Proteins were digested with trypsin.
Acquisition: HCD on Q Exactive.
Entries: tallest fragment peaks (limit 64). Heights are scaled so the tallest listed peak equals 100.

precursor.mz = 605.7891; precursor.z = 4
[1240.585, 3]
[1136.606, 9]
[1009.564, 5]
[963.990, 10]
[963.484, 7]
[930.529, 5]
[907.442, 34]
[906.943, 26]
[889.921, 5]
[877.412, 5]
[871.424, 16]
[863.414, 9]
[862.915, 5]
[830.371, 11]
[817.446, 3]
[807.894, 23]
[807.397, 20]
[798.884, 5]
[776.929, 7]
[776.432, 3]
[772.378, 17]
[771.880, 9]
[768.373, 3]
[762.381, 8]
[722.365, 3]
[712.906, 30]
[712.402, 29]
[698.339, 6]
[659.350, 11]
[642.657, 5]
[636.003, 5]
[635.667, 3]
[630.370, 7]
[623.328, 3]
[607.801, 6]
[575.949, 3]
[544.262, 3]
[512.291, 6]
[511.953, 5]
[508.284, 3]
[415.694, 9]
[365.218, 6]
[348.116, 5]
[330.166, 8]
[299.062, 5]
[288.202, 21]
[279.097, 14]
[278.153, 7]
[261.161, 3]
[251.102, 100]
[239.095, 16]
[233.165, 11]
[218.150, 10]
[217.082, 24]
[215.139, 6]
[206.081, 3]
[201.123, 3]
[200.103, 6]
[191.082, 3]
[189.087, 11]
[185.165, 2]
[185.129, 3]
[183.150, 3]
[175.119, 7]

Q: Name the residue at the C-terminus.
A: Lysine, symbol K.

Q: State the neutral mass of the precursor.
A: First m/z − 1.00728, then × 4: 2419.127 Da.

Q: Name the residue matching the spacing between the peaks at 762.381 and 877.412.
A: For a gap of 115.031, the match is aspartate (D), with residue mass 115.027.

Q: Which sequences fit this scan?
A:
  DYSEIAQAFRPGHADYAYFAK (0.99)

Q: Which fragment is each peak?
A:
251.102	a2
907.442	y16²⁺ iso1
906.943	y16²⁺
217.082	int SE
807.894	y14²⁺ iso1
807.397	y14²⁺
772.378	y13²⁺ iso1
871.424	y15²⁺
279.097	b2
189.087	int SE-CO
218.150	y2
963.990	y17²⁺ iso1
771.880	y13²⁺
863.414	y15-NH3²⁺ iso1
330.166	int SEI
762.381	y6
963.484	y17²⁺
698.339	y12²⁺
200.103	int AQ
365.218	y3
862.915	y15-NH3²⁺
877.412	y7
642.657	y17³⁺
348.116	b3-H2O
798.884	y14-NH3²⁺
185.129	int IA
201.123	y2-NH3

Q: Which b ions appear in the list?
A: b2.

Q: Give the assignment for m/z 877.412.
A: The peak at m/z 877.412 belongs to y7, i.e. the last 7 residues (DYAYFAK), charge 1+.

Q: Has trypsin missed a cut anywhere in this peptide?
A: No missed cleavages.

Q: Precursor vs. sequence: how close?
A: theoretical_mz=605.7881; error=+1.6 ppm.